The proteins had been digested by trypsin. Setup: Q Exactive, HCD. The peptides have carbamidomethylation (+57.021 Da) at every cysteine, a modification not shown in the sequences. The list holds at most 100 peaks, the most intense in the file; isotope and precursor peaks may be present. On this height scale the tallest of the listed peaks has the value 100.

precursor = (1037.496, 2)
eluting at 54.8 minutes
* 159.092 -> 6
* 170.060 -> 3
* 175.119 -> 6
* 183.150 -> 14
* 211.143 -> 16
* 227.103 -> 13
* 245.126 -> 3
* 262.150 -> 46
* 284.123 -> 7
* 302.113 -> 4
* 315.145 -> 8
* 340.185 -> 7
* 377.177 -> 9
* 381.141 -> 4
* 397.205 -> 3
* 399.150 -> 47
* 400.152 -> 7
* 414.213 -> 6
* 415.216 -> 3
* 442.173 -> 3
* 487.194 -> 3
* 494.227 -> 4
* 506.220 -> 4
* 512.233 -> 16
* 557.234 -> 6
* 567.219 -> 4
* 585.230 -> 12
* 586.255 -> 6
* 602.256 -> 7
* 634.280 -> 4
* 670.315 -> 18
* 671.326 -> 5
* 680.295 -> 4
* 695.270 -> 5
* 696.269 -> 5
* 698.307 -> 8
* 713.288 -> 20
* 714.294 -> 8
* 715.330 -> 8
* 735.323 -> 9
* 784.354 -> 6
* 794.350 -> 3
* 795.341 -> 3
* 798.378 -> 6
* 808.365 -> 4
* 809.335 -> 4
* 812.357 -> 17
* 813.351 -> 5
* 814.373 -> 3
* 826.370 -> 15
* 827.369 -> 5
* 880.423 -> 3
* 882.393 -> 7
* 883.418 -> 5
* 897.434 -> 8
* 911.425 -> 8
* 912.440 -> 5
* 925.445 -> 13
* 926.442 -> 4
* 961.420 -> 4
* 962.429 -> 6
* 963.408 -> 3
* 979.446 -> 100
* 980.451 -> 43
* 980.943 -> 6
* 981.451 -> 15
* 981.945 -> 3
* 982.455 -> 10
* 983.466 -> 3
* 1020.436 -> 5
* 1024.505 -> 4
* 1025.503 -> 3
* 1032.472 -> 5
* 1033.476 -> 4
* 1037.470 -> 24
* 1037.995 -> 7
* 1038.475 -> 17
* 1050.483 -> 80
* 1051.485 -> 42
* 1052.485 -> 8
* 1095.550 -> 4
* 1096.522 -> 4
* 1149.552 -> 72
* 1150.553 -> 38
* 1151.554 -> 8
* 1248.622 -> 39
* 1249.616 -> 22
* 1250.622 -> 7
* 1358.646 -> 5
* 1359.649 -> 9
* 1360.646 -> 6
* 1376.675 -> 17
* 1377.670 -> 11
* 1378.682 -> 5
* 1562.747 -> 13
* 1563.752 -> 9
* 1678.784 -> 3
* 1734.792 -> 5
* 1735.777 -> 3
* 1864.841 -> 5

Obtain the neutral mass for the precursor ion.
Neutral mass = 2 × (m/z − 1.00728) = 2072.977 Da.

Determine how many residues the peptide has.
The peptide has 18 residues.

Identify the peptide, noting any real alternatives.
{"LPEGDWQVVAPFTQEDSR": "99%"}

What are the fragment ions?
| m/z | ion |
|---|---|
| 159.092 | Imm-W |
| 175.119 | y1 |
| 183.150 | a2 |
| 211.143 | b2 |
| 227.103 | internal PE |
| 245.126 | y2-17 |
| 262.150 | y2 |
| 284.123 | internal PEG |
| 302.113 | internal DW |
| 315.145 | internal WQ |
| 340.185 | b3 |
| 377.177 | y3 |
| 397.205 | b4 |
| 399.150 | internal PEGD |
| 400.152 | internal PEGD 13C |
| 414.213 | internal WQV |
| 415.216 | internal WQV 13C |
| 487.194 | internal GDWQ |
| 494.227 | b5-18 |
| 506.220 | y4 |
| 512.233 | b5 |
| 585.230 | internal PEGDW |
| 634.280 | y5 |
| 670.315 | a6 |
| 680.295 | b6-18 |
| 698.307 | b6 |
| 713.288 | internal PEGDWQ |
| 714.294 | internal PEGDWQ 13C |
| 735.323 | y6 |
| 798.378 | a7 |
| 808.365 | b7-18 |
| 809.335 | b7-17 |
| 826.370 | b7 |
| 827.369 | b7 13C |
| 882.393 | y7 |
| 925.445 | b8 |
| 926.442 | b8 13C |
| 962.429 | y8-17 |
| 979.446 | y8 |
| 980.451 | y8 13C |
| 981.451 | y8 13C2 |
| 982.455 | y8 13C3 |
| 1024.505 | b9 |
| 1025.503 | b9 13C |
| 1032.472 | y9-18 |
| 1033.476 | y9-18 13C |
| 1050.483 | y9 |
| 1051.485 | y9 13C |
| 1052.485 | y9 13C2 |
| 1095.550 | b10 |
| 1149.552 | y10 |
| 1150.553 | y10 13C |
| 1151.554 | y10 13C2 |
| 1248.622 | y11 |
| 1249.616 | y11 13C |
| 1250.622 | y11 13C2 |
| 1359.649 | y12-17 |
| 1360.646 | y12-17 13C |
| 1376.675 | y12 |
| 1377.670 | y12 13C |
| 1378.682 | y12 13C2 |
| 1562.747 | y13 |
| 1563.752 | y13 13C |
| 1734.792 | y15 |

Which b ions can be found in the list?
b2, b3, b4, b5, b6, b7, b8, b9 and b10.

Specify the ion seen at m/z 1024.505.
The peak at m/z 1024.505 belongs to b9, i.e. the first 9 residues (LPEGDWQVV), charge 1+.

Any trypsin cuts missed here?
Zero.

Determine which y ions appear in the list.
y1, y2, y3, y4, y5, y6, y7, y8, y9, y10, y11, y12, y13 and y15.